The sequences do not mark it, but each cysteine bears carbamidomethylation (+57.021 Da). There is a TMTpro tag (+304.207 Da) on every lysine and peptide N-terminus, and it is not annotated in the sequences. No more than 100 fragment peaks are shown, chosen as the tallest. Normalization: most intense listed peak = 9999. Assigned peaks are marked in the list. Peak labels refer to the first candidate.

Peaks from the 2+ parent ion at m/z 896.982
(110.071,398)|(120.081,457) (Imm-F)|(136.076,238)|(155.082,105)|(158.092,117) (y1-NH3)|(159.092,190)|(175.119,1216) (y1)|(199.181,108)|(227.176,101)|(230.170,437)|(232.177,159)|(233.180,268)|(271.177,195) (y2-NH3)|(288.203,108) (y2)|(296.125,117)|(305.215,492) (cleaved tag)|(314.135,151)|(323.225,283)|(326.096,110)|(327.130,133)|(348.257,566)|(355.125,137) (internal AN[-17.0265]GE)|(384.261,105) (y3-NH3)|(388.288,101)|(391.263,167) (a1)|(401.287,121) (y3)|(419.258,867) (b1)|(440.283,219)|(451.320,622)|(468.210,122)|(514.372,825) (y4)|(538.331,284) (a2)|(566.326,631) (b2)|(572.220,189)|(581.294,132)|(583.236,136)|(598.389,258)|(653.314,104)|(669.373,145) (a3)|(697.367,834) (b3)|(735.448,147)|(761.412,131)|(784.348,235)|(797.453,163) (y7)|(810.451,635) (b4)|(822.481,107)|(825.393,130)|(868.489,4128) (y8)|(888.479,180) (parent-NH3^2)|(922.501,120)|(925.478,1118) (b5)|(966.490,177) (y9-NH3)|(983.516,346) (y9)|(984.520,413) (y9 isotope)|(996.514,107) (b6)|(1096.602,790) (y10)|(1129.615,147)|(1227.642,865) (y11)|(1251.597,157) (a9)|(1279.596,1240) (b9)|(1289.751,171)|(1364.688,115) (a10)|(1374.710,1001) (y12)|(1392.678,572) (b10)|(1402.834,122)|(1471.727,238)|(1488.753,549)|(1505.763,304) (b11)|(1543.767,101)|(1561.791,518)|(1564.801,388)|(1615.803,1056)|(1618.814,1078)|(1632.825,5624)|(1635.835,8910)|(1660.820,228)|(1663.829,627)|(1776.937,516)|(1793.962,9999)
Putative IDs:
  NFMLDAN[-17.0265]GELLIR (likely)
Observed mass: 1791.949 Da

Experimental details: The sample is from Rattus norvegicus. Sample details: material: hippocampus; time: aged (70 weeks old at start); tmt mix: ethanol gavage and water gavage rats; fraction: 7. The protein sample was treated with trypsin for digestion. Measured on Q Exactive HF.